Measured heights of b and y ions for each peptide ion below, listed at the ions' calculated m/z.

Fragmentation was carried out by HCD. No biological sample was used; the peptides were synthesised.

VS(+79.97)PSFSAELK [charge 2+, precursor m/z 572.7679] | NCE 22
BEGIN PEAKS
147.113 (Intensität 7.0) y1
260.197 (Intensität 20.0) y2
267.074 (Intensität 71.0) b2
389.239 (Intensität 2.0) y3
439.735 (Intensität 58.0) y8^2+
451.159 (Intensität 1.0) b4
460.277 (Intensität 3.0) y4
523.234 (Intensität 8.0) y9^2+
547.309 (Intensität 14.0) y5
694.377 (Intensität 11.0) y6
781.409 (Intensität 15.0) y7
878.462 (Intensität 100.0) y8
885.339 (Intensität 1.0) b8
1045.460 (Intensität 8.0) y9
END PEAKS

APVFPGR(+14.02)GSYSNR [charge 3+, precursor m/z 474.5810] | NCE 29
BEGIN PEAKS
169.097 (Intensität 12.0) b2
175.119 (Intensität 1.0) y1
268.166 (Intensität 5.0) b3
415.234 (Intensität 2.0) b4
455.728 (Intensität 2.0) y8^2+
504.254 (Intensität 60.0) y9^2+
577.789 (Intensität 100.0) y10^2+
627.323 (Intensität 88.0) y11^2+
675.849 (Intensität 18.0) y12^2+
683.311 (Intensität 1.0) y6
END PEAKS

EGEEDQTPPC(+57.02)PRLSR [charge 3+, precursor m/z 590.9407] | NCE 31
BEGIN PEAKS
175.119 (Intensität 2.0) y1
187.071 (Intensität 4.0) b2
314.698 (Intensität 2.0) y5^2+
316.114 (Intensität 3.0) b3
394.713 (Intensität 2.0) y6^2+
443.240 (Intensität 9.0) y7^2+
491.766 (Intensität 100.0) y8^2+
542.290 (Intensität 33.0) y9^2+
606.319 (Intensität 23.0) y10^2+
663.833 (Intensität 28.0) y11^2+
728.354 (Intensität 17.0) y12^2+
792.875 (Intensität 4.0) y13^2+
821.386 (Intensität 4.0) y14^2+
END PEAKS

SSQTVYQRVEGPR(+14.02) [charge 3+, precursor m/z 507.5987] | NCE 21
BEGIN PEAKS
175.071 (Intensität 13.0) b2
303.130 (Intensität 4.0) b3
343.209 (Intensität 2.0) y3
364.214 (Intensität 4.0) y6^2+
404.178 (Intensität 7.0) b4
428.243 (Intensität 8.0) y7^2+
472.251 (Intensität 2.0) y4
503.246 (Intensität 5.0) b5
509.775 (Intensität 68.0) y8^2+
559.309 (Intensität 37.0) y9^2+
609.833 (Intensität 100.0) y10^2+
673.862 (Intensität 59.0) y11^2+
717.378 (Intensität 3.0) y12^2+
END PEAKS

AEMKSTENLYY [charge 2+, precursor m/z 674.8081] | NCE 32
BEGIN PEAKS
182.081 (Intensität 55.0) y1
201.087 (Intensität 38.0) b2
332.127 (Intensität 4.0) b3
345.145 (Intensität 69.0) y2
389.176 (Intensität 5.0) b7^2+
446.197 (Intensität 6.0) b8^2+
458.229 (Intensität 3.0) y3
460.222 (Intensität 7.0) b4
502.740 (Intensität 6.0) b9^2+
547.254 (Intensität 9.0) b5
648.302 (Intensität 5.0) b6
777.345 (Intensität 29.0) b7
802.362 (Intensität 2.0) y6
891.388 (Intensität 100.0) b8
1004.472 (Intensität 64.0) b9
1148.529 (Intensität 3.0) y9
1167.535 (Intensität 3.0) b10
END PEAKS